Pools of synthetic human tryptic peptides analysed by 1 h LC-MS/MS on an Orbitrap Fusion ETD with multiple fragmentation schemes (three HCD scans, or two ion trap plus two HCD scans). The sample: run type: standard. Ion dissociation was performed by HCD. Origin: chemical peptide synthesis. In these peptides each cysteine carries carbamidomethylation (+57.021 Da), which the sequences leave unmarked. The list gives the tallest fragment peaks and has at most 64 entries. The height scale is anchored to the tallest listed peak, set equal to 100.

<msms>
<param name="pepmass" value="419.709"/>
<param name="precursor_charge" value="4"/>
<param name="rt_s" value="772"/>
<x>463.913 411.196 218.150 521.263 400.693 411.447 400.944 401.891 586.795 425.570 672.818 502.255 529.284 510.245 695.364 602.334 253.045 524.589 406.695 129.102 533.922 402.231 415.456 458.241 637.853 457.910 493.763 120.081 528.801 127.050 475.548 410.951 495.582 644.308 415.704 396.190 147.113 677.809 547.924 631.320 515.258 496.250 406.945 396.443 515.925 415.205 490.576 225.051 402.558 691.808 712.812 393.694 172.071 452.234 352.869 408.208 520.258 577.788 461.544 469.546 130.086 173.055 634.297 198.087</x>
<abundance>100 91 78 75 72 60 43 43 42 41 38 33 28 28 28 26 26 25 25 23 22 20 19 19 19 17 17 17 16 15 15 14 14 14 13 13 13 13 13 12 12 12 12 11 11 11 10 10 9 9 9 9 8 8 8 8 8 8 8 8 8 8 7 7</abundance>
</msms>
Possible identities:
1. NGDDAFAKRPRDDAK (99%)
PTMs: none
Theoretical neutral mass: 1674.8074 Da
Cleavages seen: 8 of 14
Precursor neutral mass: 1674.807 Da
Labelled peaks: 120.081 immonium F, 129.102 y1-H2O, 130.086 y1-NH3, 147.113 y1, 172.071 b2, 218.150 y2, 352.869 y9+++, 401.891 y10+++, 415.205 prec-H2O++++, 415.456 prec-NH3++++, 415.704 prec-NH3++++ M+1, 425.570 y11+++, 463.913 y12+++, 502.255 y13+++, 521.263 y14+++, 528.801 y9++, 602.334 y10++, 637.853 y11++, 695.364 y12++